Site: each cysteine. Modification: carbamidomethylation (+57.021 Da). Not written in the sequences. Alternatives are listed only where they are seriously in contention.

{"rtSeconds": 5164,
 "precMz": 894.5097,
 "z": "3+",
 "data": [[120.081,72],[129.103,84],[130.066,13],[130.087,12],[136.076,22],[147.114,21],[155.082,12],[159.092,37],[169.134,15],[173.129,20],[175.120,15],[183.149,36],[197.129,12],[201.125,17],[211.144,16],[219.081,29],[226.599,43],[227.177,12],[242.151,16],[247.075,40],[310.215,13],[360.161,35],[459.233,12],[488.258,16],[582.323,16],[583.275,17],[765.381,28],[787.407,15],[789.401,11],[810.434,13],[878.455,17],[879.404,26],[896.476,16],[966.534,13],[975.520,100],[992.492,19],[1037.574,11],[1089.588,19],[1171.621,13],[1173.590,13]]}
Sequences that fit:
1. DMIVTNLGAKPLVLQIPIGAEDVFK (prob. 0.90)
Modified residues: none; Elemental formula: C123H205N29O35S; Error: +7.4 ppm; Intensity explained: 65%; Cleavages seen: 9 of 24; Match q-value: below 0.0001; Precursor neutral mass: 2680.507 Da; Order taken from the database: D1-M2, T5-L7, G8-I16, G19-D22, V23-F24
Interpreted peaks: immonium F = 120.081, y1-H2O = 129.103, y1-NH3 = 130.087, y1 = 147.114, internal VT-CO = 173.129, internal PL-CO = 183.149, y3^2 = 197.129, internal VT = 201.125, internal PL = 211.144, a2 = 219.081, internal LQ = 242.151, b2 = 247.075, internal PLV = 310.215, b3 = 360.161, b4 = 459.233, y9^2 = 488.258, internal PIGAED = 583.275, y7 = 765.381, b7 = 787.407, y8 = 878.455, y9 = 975.520

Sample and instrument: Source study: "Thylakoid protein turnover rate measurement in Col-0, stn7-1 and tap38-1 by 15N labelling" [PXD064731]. organism=Arabidopsis thaliana. Conditions of this sample: strain: Col-0; genotype: wild type; treatment: 15N metabolic labelling. The sample was digested using trypsin. Recorded with HCD fragmentation (instrument: Orbitrap Exploris 240).